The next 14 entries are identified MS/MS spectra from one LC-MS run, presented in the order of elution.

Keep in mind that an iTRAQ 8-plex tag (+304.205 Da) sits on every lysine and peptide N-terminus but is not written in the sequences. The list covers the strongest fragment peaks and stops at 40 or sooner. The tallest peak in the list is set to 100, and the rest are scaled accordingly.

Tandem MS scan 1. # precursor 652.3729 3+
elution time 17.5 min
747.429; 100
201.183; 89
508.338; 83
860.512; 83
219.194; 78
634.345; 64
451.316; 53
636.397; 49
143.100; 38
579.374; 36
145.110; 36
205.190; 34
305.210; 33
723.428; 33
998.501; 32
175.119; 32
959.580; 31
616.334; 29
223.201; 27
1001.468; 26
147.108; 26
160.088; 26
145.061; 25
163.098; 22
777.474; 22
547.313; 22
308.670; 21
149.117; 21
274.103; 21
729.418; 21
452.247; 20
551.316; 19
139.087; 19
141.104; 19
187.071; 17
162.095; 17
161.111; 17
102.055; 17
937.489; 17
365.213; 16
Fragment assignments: 451.316 = y1 | 508.338 = y2 | 579.374 = y3 | 636.397 = y4 | 723.428 = y5 | 547.313 = b2 | 634.345 = b3 | 747.429 = b4 | 860.512 = b5 | 959.580 = b6 | 616.334 = b3-H2O | 729.418 = b4-H2O | 145.061 = int SG | 187.071 = int GE | 274.103 = int SGE | 102.055 = imm E | 305.210 = whole tag
Peptide call: NQSIIVSGESGAGK - 99%
Molecular formula: C69[13C]14H143N23[15N]2O28 | Share of listed intensity explained: 52% | Bonds covered: 10 of 13 | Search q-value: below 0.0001

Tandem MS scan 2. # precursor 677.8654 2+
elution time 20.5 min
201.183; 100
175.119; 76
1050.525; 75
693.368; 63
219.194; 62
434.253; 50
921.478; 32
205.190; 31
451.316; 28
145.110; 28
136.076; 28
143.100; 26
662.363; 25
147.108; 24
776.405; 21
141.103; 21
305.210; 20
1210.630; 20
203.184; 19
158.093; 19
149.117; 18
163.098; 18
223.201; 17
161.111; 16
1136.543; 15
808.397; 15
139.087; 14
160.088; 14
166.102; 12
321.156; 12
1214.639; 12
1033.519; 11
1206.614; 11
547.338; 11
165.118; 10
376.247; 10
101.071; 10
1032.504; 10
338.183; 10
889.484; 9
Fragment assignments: 175.119 = y1 | 338.183 = y2 | 693.368 = y5 | 808.397 = y6 | 921.478 = y7 | 434.253 = b1 | 547.338 = b2 | 662.363 = b3 | 776.405 = b4 | 889.484 = b5 | 158.093 = y1-NH3 | 321.156 = y2-NH3 | 101.071 = imm Q | 136.076 = imm Y | 305.210 = whole tag
Peptide call: ELDNLQYR - 99%
Molecular formula: C52[13C]7H95N16[15N]O19 | Share of listed intensity explained: 39% | Bonds covered: 7 of 7 | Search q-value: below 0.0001

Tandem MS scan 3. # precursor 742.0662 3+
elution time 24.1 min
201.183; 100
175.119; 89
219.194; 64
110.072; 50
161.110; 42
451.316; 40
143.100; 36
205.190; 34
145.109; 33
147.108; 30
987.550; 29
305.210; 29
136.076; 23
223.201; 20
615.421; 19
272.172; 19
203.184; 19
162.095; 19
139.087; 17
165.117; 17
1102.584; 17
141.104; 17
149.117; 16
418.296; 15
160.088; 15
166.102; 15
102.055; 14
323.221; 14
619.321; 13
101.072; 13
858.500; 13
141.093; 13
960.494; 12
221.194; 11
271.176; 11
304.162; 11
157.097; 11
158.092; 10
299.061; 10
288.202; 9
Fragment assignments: 175.119 = y1 | 288.202 = y2 | 615.421 = y5 | 858.500 = y7 | 987.550 = y8 | 1102.584 = y9 | 619.321 = b8^2 | 158.092 = y1-NH3 | 271.176 = y2-NH3 | 960.494 = b14-NH3^2 | 101.072 = imm Q | 102.055 = imm E
Peptide call: TFREQGVDENETLLLR - 90%
Molecular formula: C89[13C]7H158N27[15N]O32 | Share of listed intensity explained: 25% | Bonds covered: 6 of 15 | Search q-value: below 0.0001

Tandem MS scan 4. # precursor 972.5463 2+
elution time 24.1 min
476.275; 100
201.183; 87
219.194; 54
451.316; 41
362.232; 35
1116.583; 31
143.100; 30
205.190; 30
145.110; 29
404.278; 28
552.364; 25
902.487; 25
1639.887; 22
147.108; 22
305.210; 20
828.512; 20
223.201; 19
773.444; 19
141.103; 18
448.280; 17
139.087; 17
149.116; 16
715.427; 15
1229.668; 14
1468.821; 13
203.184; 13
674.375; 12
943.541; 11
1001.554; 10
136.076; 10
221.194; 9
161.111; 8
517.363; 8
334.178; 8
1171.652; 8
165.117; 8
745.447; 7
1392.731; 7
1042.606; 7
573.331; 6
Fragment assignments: 451.316 = y1 | 552.364 = y2 | 715.427 = y3 | 828.512 = y4 | 943.541 = y5 | 1042.606 = y6 | 1171.652 = y7 | 1468.821 = y10 | 362.232 = b1 | 476.275 = b2 | 573.331 = b3 | 674.375 = b4 | 773.444 = b5 | 902.487 = b6 | 1001.554 = b7 | 1116.583 = b8 | 1229.668 = b9 | 1392.731 = b10 | 448.280 = a2 | 745.447 = a5 | 136.076 = imm Y | 305.210 = whole tag
Peptide call: GNPTVEVDLYTK - 99%
Molecular formula: C73[13C]14H142N20[15N]2O27 | Share of listed intensity explained: 51% | Bonds covered: 11 of 11 | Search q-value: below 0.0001

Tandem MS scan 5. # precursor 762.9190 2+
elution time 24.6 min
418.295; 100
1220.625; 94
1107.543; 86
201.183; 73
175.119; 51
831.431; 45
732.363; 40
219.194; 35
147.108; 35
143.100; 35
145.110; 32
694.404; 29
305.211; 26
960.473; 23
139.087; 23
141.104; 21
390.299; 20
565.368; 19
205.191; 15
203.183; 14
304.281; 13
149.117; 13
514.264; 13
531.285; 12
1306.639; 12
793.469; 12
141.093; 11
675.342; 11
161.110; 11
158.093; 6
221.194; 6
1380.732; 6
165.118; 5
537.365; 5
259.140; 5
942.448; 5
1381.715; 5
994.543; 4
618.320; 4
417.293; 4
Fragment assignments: 175.119 = y1 | 531.285 = y5 | 618.320 = y6 | 675.342 = y7 | 732.363 = y8 | 831.431 = y9 | 960.473 = y10 | 1107.543 = y11 | 418.295 = b1 | 565.368 = b2 | 694.404 = b3 | 793.469 = b4 | 994.543 = b7 | 158.093 = y1-NH3 | 259.140 = y2-NH3 | 514.264 = y5-NH3 | 942.448 = y10-H2O | 390.299 = a1 | 537.365 = a2 | 305.211 = whole tag
Peptide call: LFEVGGSPASTR - 99%
Molecular formula: C60[13C]7H109N18[15N]O21 | Share of listed intensity explained: 53% | Bonds covered: 8 of 11 | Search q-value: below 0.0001

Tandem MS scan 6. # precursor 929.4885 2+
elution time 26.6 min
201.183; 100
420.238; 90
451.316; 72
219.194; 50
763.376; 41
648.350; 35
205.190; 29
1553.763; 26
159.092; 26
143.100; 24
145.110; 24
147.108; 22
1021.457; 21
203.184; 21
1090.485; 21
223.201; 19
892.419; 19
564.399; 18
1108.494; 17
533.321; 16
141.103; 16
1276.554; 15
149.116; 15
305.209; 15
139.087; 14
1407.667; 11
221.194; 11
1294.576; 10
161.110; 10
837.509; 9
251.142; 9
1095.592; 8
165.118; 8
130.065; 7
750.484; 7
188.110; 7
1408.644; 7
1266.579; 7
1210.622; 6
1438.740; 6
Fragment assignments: 451.316 = y1 | 564.399 = y2 | 750.484 = y3 | 837.509 = y4 | 1095.592 = y6 | 1210.622 = y7 | 1438.740 = y9 | 420.238 = b1 | 533.321 = b2 | 648.350 = b3 | 763.376 = b4 | 892.419 = b5 | 1021.457 = b6 | 1108.494 = b7 | 1294.576 = b8 | 1407.667 = b9 | 1090.485 = b7-H2O | 1276.554 = b8-H2O | 1266.579 = a8 | 159.092 = imm W | 305.209 = whole tag
Peptide call: DLDDEESWIK - 99%
Molecular formula: C68[13C]14H128N18[15N]2O28 | Share of listed intensity explained: 53% | Bonds covered: 9 of 9 | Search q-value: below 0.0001 | Source protein: Spectrin alpha chain, non-erythrocytic 1 (A0A3Q1EVZ1)

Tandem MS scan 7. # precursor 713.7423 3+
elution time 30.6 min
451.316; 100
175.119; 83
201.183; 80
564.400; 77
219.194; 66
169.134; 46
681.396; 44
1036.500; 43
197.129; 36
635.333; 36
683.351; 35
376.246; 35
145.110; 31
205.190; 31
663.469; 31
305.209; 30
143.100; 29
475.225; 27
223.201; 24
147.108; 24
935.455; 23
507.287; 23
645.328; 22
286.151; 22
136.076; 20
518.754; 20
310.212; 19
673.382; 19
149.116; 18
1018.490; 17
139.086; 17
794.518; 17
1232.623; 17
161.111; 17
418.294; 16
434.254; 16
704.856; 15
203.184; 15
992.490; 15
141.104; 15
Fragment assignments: 451.316 = y1 | 564.400 = y2 | 663.469 = y3 | 794.518 = y4 | 376.246 = b1 | 507.287 = b2 | 935.455 = b6 | 1036.500 = b7 | 1232.623 = b9 | 1018.490 = b7-H2O | 310.212 = int PVL | 305.209 = whole tag
Peptide call: AMQGQDTPVLMVIK - 99%
Molecular formula: C80[13C]14H163N23[15N]2O26S2 | Share of listed intensity explained: 34% | Bonds covered: 9 of 13 | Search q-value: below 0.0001

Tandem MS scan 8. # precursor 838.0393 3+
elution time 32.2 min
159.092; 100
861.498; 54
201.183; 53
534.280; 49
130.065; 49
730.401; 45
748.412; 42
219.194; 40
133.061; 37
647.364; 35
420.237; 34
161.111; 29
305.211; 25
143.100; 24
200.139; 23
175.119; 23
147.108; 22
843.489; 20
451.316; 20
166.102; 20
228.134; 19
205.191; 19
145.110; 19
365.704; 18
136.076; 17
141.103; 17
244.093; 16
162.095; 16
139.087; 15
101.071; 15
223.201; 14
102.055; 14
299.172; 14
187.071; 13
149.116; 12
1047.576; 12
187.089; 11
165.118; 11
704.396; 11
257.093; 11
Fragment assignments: 133.061 = y1 | 420.237 = b1 | 534.280 = b2 | 647.364 = b3 | 748.412 = b4 | 861.498 = b5 | 1047.576 = b6 | 730.401 = b4-H2O | 843.489 = b5-H2O | 187.071 = int EG | 200.139 = int NL-CO | 228.134 = int NL | 244.093 = int DQ | 101.071 = imm Q | 102.055 = imm E | 159.092 = imm W | 305.211 = whole tag
Peptide call: DNLTLWTSDQQDDEGGEGNN - 90%
Molecular formula: C95[13C]7H154N29[15N]O44 | Share of listed intensity explained: 53% | Bonds covered: 7 of 19 | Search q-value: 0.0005

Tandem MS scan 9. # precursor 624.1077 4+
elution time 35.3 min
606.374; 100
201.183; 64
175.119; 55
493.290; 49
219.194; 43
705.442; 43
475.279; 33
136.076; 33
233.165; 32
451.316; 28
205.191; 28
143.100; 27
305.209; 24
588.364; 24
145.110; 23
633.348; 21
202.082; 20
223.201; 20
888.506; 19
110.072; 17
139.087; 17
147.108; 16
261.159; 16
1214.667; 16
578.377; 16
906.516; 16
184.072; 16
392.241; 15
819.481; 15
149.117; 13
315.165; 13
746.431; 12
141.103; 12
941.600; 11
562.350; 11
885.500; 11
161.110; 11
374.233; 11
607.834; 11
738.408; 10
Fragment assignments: 175.119 = y1 | 885.500 = y4 | 1214.667 = y7 | 607.834 = y7^2 | 392.241 = b1 | 493.290 = b2 | 606.374 = b3 | 705.442 = b4 | 819.481 = b5 | 906.516 = b6 | 475.279 = b2-H2O | 588.364 = b3-H2O | 888.506 = b6-H2O | 578.377 = a3 | 184.072 = int NS-H2O | 202.082 = int NS | 233.165 = int LF-CO | 261.159 = int LF | 315.165 = int NSL | 136.076 = imm Y | 305.209 = whole tag
Peptide call: STLVNSLFLTDLYKDR - 99%
Molecular formula: C99[13C]14H185N27[15N]2O33 | Share of listed intensity explained: 59% | Bonds covered: 9 of 15 | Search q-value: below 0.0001

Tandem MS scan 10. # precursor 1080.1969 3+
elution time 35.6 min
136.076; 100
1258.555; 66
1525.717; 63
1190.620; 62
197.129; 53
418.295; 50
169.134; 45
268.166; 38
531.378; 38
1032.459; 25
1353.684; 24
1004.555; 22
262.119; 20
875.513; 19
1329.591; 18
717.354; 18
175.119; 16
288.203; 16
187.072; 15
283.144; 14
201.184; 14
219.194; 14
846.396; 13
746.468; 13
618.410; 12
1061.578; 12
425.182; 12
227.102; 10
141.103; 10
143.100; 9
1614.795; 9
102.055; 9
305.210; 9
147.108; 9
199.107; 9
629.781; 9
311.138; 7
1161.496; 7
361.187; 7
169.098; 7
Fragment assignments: 175.119 = y1 | 288.203 = y2 | 717.354 = y6 | 846.396 = y7 | 1032.459 = y9 | 1161.496 = y10 | 1258.555 = y11 | 629.781 = y11^2 | 1329.591 = y12 | 1525.717 = y14 | 418.295 = b1 | 531.378 = b2 | 618.410 = b3 | 746.468 = b4 | 875.513 = b5 | 1004.555 = b6 | 1061.578 = b7 | 1190.620 = b8 | 1353.684 = b9 | 1614.795 = b11 | 141.103 = int AP-CO | 169.098 = int AP | 169.134 = int VP-CO | 187.072 = int EG | 197.129 = int VP | 199.107 = int PE-CO | 227.102 = int PE | 262.119 = int FN | 268.166 = int PVA | 283.144 = int YF-CO | 311.138 = int YF | 361.187 = int FNV | 425.182 = int YFN | 102.055 = imm E | 136.076 = imm Y | 305.210 = whole tag
Peptide call: LLSQEEGEYFNVPVAPEGEEGNEELR - 99%
Molecular formula: C134[13C]7H216N35[15N]O51 | Share of listed intensity explained: 95% | Bonds covered: 19 of 25 | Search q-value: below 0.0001

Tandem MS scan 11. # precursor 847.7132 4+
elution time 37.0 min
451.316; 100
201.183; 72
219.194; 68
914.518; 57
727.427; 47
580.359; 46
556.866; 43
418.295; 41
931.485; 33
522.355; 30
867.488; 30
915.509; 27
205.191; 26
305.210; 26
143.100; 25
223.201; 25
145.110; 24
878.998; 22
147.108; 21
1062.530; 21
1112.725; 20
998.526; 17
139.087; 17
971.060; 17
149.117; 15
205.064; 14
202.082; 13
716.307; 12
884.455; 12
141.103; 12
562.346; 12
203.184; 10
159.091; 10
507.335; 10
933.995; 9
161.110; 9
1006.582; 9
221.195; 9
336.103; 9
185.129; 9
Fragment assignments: 451.316 = y1 | 580.359 = y2 | 727.427 = y3 | 931.485 = y5 | 1062.530 = y6 | 418.295 = b1 | 507.335 = b3^2 | 1112.725 = b4 | 556.866 = b4^2 | 878.998 = b10^2 | 914.518 = b11^2 | 971.060 = b12^2 | 1006.582 = b13^2 | 562.346 = y2-H2O | 867.488 = y5-CH4SO | 998.526 = y6-CH4SO | 185.129 = int AL | 202.082 = int SN | 205.064 = int GM(ox) | 336.103 = int MGM(ox) | 305.210 = whole tag
Peptide call: IYKVPSTETEALASNLMGM(ox)FEK - 95% / IYKVPSTETEALASNLM(ox)GMFEK - 5%
Positional isomers that this scan does not fully resolve.
Molecular formula: C130[13C]21H247N34[15N]3O45S2 | Share of listed intensity explained: 58% | Bonds covered: 12 of 21 | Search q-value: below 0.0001

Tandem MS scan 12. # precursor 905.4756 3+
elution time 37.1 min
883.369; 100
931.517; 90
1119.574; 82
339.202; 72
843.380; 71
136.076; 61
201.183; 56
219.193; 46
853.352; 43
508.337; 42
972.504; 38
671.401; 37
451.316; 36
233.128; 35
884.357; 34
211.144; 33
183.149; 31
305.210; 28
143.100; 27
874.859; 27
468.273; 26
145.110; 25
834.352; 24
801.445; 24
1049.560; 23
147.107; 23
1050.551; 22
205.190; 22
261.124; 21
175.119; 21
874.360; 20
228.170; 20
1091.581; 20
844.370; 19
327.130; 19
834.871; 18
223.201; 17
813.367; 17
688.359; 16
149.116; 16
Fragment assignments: 451.316 = y1 | 508.337 = y2 | 671.401 = y3 | 931.517 = y5 | 468.273 = b1 | 688.359 = b3 | 801.445 = b4 | 972.504 = b7 | 1119.574 = b8 | 1091.581 = a8 | 339.202 = int PLQ | 136.076 = imm Y | 305.210 = whole tag
Peptide call: YYGIGGGFPLQYYPYYGK - 99%
Molecular formula: C120[13C]14H184N26[15N]2O32 | Share of listed intensity explained: 41% | Bonds covered: 9 of 17 | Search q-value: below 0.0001 | Source protein: Sodium/potassium-transporting ATPase subunit beta (A0A3Q1HZ68)

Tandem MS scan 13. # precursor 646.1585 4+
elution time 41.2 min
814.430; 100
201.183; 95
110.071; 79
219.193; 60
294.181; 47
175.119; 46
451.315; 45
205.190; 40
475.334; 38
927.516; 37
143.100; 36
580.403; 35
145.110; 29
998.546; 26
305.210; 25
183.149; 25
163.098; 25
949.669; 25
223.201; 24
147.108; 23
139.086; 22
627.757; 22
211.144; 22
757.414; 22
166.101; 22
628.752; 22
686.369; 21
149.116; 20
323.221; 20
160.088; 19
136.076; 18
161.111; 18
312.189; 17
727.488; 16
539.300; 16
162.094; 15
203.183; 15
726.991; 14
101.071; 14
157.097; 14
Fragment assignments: 175.119 = y1 | 539.300 = y4 | 686.369 = y5 | 757.414 = y6 | 814.430 = y7 | 927.516 = y8 | 998.546 = y9 | 949.669 = b3 | 475.334 = b3^2 | 580.403 = b5^2 | 726.991 = b8-H2O^2 | 727.488 = b8-NH3^2 | 294.181 = int PLT-H2O | 312.189 = int PLT | 110.071 = imm H | 305.210 = whole tag
Peptide call: KLVPLPLTLALGAFLNHR - 99%
Molecular formula: C108[13C]14H205N31[15N]2O27 | Share of listed intensity explained: 46% | Bonds covered: 9 of 17 | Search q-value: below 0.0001

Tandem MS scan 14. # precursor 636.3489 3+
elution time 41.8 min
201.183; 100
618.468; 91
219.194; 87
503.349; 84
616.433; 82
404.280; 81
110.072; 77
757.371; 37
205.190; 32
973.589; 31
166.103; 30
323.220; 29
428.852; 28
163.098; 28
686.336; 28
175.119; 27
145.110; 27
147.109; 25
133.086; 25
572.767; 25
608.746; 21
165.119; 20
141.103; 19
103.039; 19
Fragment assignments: 175.119 = y1 | 404.280 = b1 | 503.349 = b2 | 616.433 = b3 | 973.589 = b6 | 686.336 = y6-CH4SO | 757.371 = y7-CH4SO | 110.072 = imm H
Peptide call: VVLLEDLASHFGM(ox)R - 90%
Molecular formula: C78[13C]7H139N22[15N]O24S | Share of listed intensity explained: 42% | Bonds covered: 5 of 13 | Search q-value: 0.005 | Source protein: DDRGK domain-containing protein 1 (A0A3Q1FQD5)

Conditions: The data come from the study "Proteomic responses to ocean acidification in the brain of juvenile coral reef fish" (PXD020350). Species of origin: Acanthochromis polyacanthus. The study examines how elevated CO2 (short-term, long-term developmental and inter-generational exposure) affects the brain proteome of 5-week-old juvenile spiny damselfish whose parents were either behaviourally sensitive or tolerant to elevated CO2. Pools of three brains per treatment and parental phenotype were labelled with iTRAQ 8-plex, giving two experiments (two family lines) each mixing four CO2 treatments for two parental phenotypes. Whole brain proteins from AllPrep flow-through, acetone precipitated, urea lysis, trypsin digestion, Sep-Pak desalting, iTRAQ 8-plex labelling of pooled samples, SCX fractionation into 15 fractions, nanoLC-MS/MS on Q Exactive HF, positive mode, top-10 HCD, three technical replicates. Conditions of this sample: material: whole brain; time: juvenile, 5 weeks old; extract: protein, tryptic peptides, SCX fractionated; mixed channels: control and elevated CO2 (short-term, long-term, inter-generational) for sensitive and tolerant parental phenotypes. Digested with trypsin. Spectrometer: Q Exactive HF.